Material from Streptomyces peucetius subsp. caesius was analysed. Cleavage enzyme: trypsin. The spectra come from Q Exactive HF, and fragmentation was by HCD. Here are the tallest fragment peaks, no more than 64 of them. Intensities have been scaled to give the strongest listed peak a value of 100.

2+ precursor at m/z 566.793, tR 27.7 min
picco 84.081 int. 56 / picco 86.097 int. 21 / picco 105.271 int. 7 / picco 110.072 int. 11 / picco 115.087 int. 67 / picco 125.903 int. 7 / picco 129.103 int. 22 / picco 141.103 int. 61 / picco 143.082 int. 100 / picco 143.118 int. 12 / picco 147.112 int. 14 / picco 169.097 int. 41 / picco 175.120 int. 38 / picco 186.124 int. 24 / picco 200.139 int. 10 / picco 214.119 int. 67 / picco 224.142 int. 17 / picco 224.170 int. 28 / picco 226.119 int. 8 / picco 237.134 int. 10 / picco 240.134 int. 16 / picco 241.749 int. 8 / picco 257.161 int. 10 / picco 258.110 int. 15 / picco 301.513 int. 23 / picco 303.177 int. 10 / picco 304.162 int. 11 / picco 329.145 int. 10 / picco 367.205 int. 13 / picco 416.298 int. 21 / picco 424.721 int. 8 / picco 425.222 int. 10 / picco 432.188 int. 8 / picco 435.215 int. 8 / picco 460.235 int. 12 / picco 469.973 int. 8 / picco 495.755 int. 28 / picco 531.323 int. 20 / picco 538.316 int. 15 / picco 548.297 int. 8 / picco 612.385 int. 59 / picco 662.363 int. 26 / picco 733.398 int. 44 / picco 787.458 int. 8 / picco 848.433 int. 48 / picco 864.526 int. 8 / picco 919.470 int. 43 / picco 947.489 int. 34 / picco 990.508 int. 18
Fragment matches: y1 (175.120), y3 (416.298), y4 (531.323), y5 (662.363), y6 (733.398), y6++ (367.205), y7 (848.433), y7++ (424.721), y8 (919.470), y8++ (460.235), y9 (990.508), y9++ (495.755), b2 (143.082), b3 (214.119), a2 (115.087), a3 (186.124), internal AAD (258.110), internal AAAD (329.145), imm K-NH3 (84.081), imm L/I (86.097)
Suggested sequence: AAAADAMDKLR
How sure: 99%
Mods: none | Formula: C46H81N15O16S | Matched intensity: 58% | Bond coverage: 8 of 10 | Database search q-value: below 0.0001 | Precursor neutral mass: 1131.571 Da